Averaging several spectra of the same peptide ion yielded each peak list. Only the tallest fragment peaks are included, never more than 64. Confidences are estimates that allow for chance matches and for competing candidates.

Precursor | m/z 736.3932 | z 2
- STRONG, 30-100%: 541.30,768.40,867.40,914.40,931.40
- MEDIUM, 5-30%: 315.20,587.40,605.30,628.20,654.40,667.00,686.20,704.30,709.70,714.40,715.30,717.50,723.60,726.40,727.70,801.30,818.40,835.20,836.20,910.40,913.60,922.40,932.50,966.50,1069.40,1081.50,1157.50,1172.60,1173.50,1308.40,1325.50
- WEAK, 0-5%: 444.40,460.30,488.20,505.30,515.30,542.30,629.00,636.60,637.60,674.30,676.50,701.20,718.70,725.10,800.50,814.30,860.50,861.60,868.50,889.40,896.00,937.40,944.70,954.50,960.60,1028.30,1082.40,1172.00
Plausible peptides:
#1 GGYLDVVNIPEPAK, probability 0.99
Mods: none | Molecular formula: C67H106N16O21 | Taxon: Schizosaccharomyces pombe | Order not shown by the fragments: G1-L4, P10-E11, P12-A13
Ion assignments:
mz,ion
315.20,y3
541.30,y5
654.40,y6
768.40,y7
867.40,y8
966.50,y9
1081.50,y10
605.30,b6
704.30,b7
818.40,b8
931.40,b9
1157.50,b11
1325.50,b13
488.20,b5-H2O
686.20,b7-H2O
801.30,b8-NH3
914.40,b9-NH3
542.30,y5+i
868.50,y8+i
932.50,b9+i
1082.40,y10+i

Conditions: The sample is from Schizosaccharomyces pombe. Fragmentation mode: CID. The fragment scans are low resolution (about ±0.5 m/z).